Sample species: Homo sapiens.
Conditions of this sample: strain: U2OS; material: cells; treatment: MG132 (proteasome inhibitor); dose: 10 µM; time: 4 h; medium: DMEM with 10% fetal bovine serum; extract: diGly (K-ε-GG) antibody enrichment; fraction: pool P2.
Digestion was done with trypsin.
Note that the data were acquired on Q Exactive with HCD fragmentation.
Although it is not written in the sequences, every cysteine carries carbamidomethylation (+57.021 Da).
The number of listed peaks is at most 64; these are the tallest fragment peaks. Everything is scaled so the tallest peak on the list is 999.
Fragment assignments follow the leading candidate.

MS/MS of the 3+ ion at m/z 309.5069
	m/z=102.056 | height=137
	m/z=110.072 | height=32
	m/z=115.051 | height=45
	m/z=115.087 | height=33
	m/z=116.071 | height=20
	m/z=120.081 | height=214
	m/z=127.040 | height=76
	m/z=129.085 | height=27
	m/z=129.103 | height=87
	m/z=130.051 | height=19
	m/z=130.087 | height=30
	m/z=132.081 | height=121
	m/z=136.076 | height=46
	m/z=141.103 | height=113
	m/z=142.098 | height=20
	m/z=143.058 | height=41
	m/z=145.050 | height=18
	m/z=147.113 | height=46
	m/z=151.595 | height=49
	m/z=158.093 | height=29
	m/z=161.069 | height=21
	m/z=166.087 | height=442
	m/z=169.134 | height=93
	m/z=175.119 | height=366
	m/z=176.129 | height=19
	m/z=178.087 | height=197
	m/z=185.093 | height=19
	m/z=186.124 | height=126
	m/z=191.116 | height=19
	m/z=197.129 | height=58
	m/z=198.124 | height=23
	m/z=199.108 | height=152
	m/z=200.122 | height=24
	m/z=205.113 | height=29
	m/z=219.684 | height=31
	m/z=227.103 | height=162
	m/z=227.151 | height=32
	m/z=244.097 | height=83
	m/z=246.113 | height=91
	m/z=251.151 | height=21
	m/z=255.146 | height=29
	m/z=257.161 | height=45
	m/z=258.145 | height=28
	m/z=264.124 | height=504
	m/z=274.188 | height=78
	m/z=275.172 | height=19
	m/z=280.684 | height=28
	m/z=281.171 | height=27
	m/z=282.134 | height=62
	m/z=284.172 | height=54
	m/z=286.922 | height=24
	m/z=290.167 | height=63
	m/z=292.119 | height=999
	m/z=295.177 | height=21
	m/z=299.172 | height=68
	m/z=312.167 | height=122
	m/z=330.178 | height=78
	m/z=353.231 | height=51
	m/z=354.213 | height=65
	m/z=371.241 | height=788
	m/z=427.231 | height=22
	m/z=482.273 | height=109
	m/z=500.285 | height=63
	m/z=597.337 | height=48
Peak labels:
175.119 → y1
274.188 → y2
371.241 → y3
186.124 → y3(2+)
500.285 → y4
597.337 → y5
299.172 → y5(2+)
330.178 → b2
427.231 → b3
158.093 → y1-17
257.161 → y2-17
129.085 → y2-17(2+)
353.231 → y3-18
354.213 → y3-17
482.273 → y4-18
290.167 → y5-18(2+)
312.167 → b2-18
205.113 → b3-18(2+)
102.056 → imm. E
Best hit: K[GG]SPEPVR
Est. probability: 0.99
Lower-ranked matches: n/a
Molecular formula: C39H67N13O13
Monoisotopic mass: 925.4981 Da
Matched intensity: 35%
Cleavages seen: 5 of 6
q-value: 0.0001
Species: Homo sapiens
Neutral mass: 925.499 Da
Order not shown by the fragments: K1-S2